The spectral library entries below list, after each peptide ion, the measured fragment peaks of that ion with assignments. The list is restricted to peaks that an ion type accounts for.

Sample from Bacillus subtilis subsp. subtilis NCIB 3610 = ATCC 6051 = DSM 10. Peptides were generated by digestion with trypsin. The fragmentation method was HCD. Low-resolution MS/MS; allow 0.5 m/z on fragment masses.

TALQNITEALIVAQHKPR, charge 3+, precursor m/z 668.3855
258.09	10	a3
268.09	10	b3-H2O
272.19	43	y2
286.11	25	b3
400.30	26	y3
474.86	11	y8^2+
510.23	11	b5-H2O
511.19	12	b5-NH3
528.20	12	b5 or b10^2+
531.36	17	y9^2+
537.25	23	y4
631.58	25	y11^2+
665.27	20	y5
682.02	97	y12^2+
736.39	49	y6
738.28	30	y13^2+
795.59	100	y14^2+
835.36	51	y7
836.42	17	y7 iso1
859.74	63	y15^2+
916.16	48	y16^2+
948.44	36	y8
949.50	15	y8 iso1
1061.55	20	y9
1132.64	16	y10
1133.68	11	y10 iso1
Conf.: 0.99

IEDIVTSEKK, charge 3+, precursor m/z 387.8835
215.17	34	a2
243.11	24	b2
257.19	8	y2-H2O
258.12	21	y2-NH3
275.18	40	y2
296.79	9	y5^2+
330.22	5	a3
340.09	10	b3-H2O
346.41	11	y6^2+
358.18	71	b3
359.17	10	b3 iso1
402.98	7	y7^2+
404.23	10	y3
460.37	16	y8^2+
471.13	10	b4
491.25	41	y4
492.27	7	y4 iso1
524.84	10	y9^2+
574.29	8	y5-H2O
592.24	100	y5
593.20	33	y5 iso1
691.28	68	y6
692.30	20	y6 iso1
804.42	11	y7
919.39	5	y8
Conf.: 0.99

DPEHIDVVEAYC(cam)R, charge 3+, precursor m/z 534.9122
249.58	17	y3^2+
354.44	22	b6^2+
444.23	18	b8-H2O^2+
479.08	13	b4
498.16	49	y3
569.21	73	y4
570.21	17	y4 iso1
592.13	30	b5
593.17	13	b5 iso1
680.22	40	y5-H2O
698.16	100	y5
699.19	24	y5 iso1
707.23	50	b6
806.28	65	b7
807.28	22	b7 iso1
905.37	12	b8
Conf.: 0.99